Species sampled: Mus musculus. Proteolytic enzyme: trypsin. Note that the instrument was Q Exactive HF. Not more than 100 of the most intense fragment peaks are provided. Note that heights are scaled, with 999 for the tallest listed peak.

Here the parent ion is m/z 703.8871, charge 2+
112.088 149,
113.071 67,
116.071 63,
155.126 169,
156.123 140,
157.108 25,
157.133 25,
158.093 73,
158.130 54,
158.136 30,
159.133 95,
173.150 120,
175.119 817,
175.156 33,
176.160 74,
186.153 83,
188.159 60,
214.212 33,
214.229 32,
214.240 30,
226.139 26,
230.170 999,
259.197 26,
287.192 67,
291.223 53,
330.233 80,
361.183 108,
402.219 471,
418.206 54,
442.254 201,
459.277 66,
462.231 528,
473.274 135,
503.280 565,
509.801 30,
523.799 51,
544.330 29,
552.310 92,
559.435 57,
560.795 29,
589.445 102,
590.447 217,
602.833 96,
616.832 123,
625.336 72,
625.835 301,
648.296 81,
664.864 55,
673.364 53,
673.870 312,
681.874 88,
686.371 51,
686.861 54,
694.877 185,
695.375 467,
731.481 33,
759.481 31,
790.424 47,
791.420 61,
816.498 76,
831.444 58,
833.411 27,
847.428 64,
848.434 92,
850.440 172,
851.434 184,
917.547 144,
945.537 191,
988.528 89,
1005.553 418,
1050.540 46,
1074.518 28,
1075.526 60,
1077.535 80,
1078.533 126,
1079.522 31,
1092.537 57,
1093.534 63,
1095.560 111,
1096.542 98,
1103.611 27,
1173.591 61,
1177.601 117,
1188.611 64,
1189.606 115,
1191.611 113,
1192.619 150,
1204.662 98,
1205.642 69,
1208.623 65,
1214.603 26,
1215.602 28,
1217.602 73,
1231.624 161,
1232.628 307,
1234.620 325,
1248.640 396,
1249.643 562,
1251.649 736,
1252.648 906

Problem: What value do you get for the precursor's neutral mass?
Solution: 1405.760 Da [(m/z − 1.00728) × 2].

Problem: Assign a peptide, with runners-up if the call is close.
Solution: [TMT6plex]-GDK[TMT6plex]GETGER
ID confidence: almost certain

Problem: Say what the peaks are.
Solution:
R-NH3 immonium: 112.09
y1-H2O: 157.11
y1-NH3: 158.09
y1: 175.12
whole tag: 230.17
a1: 259.20
b1: 287.19
y3: 361.18
b2: 402.22
y4: 462.23
b5(2+): 473.27
y7(2+): 503.28
b6(2+): 523.80
internal K[TMT6plex]GE: 544.33
b7(2+): 552.31
y8(2+): 560.80
b8(2+): 616.83
y6: 648.30
precursor-H2O(2+): 694.88
precursor-NH3(2+): 695.38
a3: 731.48
b3: 759.48
b4: 816.50
a5: 917.55
b5: 945.54
y7-NH3: 988.53
y7: 1005.55
b7: 1103.61

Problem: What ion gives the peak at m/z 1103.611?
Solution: m/z 1103.611 corresponds to b7, i.e. the first 7 residues (GDKGETG), charge 1+.